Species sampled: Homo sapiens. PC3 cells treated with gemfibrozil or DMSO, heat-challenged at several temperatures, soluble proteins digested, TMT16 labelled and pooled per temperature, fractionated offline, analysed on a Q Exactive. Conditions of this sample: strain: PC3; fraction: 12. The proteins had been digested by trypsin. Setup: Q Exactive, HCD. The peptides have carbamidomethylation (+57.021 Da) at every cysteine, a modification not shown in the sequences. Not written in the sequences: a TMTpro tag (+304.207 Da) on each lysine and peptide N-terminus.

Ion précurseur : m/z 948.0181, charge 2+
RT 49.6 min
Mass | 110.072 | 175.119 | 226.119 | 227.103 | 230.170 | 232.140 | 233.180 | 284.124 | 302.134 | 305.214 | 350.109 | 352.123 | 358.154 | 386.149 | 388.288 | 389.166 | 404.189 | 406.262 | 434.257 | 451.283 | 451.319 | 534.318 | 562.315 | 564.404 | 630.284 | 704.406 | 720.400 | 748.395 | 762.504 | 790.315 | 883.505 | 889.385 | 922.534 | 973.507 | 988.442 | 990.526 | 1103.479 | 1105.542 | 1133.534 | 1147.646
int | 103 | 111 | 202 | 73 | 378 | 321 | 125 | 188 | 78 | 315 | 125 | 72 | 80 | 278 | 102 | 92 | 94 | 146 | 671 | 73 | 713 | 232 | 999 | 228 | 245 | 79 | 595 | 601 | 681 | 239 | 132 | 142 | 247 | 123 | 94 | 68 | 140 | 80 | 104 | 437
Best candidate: EQWPQCPTIK
Assignment confidence: near certain
Runners-up: none close
Modified residues: only the fixed ones
Elemental formula: C73[13C]14H137N17[15N]4O23S
Backbone bonds with an ion: 7 of 9
Source protein: Cathepsin B (CTSB, P07858)
Order not shown by the fragments: P4-Q5, P7-T8
Marked peaks: int(PQ) at 226.12, whole tag at 305.21, int(PQC) at 386.15, a1 at 406.26, b1 at 434.26, y1 at 451.32, a2 at 534.32, b2 at 562.32, y2 at 564.40, a3 at 720.40, b3 at 748.40, y4 at 762.50, y5 at 922.53, b5 at 973.51, a6 at 1105.54, b6 at 1133.53, y7 at 1147.65